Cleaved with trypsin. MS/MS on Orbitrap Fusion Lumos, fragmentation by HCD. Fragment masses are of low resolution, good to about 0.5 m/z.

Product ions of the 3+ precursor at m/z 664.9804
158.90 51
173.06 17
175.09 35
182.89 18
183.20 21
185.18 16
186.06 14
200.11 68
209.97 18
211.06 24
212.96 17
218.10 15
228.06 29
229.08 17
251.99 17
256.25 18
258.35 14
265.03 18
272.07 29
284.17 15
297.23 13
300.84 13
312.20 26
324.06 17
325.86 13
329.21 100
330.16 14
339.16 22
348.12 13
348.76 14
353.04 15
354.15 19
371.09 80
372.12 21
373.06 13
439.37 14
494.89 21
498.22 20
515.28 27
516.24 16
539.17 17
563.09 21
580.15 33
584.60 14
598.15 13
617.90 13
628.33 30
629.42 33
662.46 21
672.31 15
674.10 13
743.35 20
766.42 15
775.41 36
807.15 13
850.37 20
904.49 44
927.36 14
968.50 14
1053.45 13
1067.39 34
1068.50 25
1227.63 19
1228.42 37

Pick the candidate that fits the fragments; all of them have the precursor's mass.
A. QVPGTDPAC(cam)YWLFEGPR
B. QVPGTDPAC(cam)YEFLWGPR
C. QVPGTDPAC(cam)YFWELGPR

B fits best. Match counts for b and y ions: 9 for A, 13 for B and 9 for C.

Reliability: 0.99
What each peak is: 175.09: y1+ | 272.07: y2+ | 329.21: y3+ | 515.28: y4+ | 258.35: y4++ | 628.33: y5+ | 775.41: y6+ | 904.49: y7+ | 1067.39: y8+ | 1227.63: y9+ | 228.06: b2+ | 598.15: b6+ | 766.42: b8+ | 498.22: y4-NH3+ | 211.06: b2-NH3+ | 580.15: b6-H2O+ | 200.11: a2+ | 297.23: a3+ | 354.15: a4+ | 158.90: immonium W | 1068.50: y8+ isotope